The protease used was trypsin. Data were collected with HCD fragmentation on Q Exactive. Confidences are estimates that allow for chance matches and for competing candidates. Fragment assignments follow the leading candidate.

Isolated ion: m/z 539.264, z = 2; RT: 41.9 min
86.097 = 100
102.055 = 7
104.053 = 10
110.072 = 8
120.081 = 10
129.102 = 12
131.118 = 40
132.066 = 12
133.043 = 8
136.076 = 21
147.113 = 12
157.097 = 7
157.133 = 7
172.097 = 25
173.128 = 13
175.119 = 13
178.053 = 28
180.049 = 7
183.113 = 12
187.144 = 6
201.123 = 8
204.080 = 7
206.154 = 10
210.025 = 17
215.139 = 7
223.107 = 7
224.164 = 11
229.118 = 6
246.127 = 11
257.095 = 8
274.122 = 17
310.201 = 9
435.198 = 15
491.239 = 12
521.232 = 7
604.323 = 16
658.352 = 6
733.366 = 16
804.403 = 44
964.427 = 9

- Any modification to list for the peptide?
  Yes, as follows: carbamidomethylation on C2 and carbamidomethylation on C6.

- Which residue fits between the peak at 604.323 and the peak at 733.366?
  The match is glutamate (E): gap 129.043, residue mass 129.043.

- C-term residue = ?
  Arginine [R].

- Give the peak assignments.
  86.10 (immonium L/I) | 102.06 (immonium E) | 133.04 (immonium C(cam)) | 175.12 (y1) | 246.13 (y4^2) | 274.12 (b2) | 491.24 (y4) | 604.32 (y5) | 733.37 (y6) | 804.40 (y7) | 964.43 (y8)

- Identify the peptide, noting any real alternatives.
  LC(+57.02)AELC(+57.02)GVR (99%)

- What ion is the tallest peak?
  It is immonium L/I at m/z 86.097: the immonium ion of leucine or isoleucine.

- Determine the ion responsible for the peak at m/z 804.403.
  Peak at m/z 804.403, assigned y7: the last 7 residues (AELCGVR), charge 1+.